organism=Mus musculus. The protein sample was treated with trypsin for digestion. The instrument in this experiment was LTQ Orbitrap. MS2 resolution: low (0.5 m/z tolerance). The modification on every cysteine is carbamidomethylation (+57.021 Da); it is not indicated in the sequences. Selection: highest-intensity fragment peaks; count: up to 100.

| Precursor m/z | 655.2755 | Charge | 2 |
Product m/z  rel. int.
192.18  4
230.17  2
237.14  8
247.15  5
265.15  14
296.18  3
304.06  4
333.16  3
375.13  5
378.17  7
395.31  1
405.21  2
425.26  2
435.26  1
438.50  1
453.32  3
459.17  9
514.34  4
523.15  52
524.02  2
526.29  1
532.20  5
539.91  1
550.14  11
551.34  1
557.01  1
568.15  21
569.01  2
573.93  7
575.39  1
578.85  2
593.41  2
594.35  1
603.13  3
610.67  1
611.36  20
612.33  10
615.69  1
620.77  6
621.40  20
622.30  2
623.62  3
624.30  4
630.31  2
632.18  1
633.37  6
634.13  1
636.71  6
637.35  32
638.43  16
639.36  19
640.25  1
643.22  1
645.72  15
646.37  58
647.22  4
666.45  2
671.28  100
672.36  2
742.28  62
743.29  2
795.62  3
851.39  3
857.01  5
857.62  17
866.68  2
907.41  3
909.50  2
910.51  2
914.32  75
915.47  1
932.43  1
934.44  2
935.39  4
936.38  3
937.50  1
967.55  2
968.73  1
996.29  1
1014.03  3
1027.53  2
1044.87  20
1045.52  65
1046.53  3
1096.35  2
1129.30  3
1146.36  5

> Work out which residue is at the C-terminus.
R, arginine.

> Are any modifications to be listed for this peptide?
Yes, the peptide has a heavy SILAC label on R11.

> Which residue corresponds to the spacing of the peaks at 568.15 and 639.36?
Spacing 71.21 -> alanine (A), residue mass 71.04.

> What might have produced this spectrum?
YTMGDAPDYDR(+6) 99%

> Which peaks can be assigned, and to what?
a(2) at 237.14, b(2)-H2O at 247.15, b(2) at 265.15, y(2) at 296.18, b(3)-H2O at 378.17, b(4) at 453.32, y(3) at 459.17, y(9)²⁺ at 523.15, b(5)-H2O at 550.14, b(5)-H2O M+1 at 551.34, b(5) at 568.15, b(5) M+1 at 569.01, b(6) at 639.36, b(6) M+1 at 640.25, parent-H2O²⁺ at 646.37, y(5) at 671.28, y(5) M+1 at 672.36, y(6) at 742.28, y(6) M+1 at 743.29, b(8) at 851.39, y(7) at 857.62, y(8) at 914.32, y(8) M+1 at 915.47, y(9) at 1045.52, y(9) M+1 at 1046.53, b(10) at 1129.30, y(10) at 1146.36

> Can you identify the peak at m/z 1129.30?
The signal at m/z 1129.30 corresponds to b(10), namely the first 10 residues (YTMGDAPDYD), charge 1+.

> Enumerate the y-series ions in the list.
y2, y3, y5, y6, y7, y8, y9 and y10.

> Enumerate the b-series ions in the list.
b2, b4, b5, b6, b8 and b10.

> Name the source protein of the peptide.
Glutathione S-transferase Mu 4 (Gstm4, Q8R5I6), residues 33 to 43 (not unique: other genes encoding it, 2).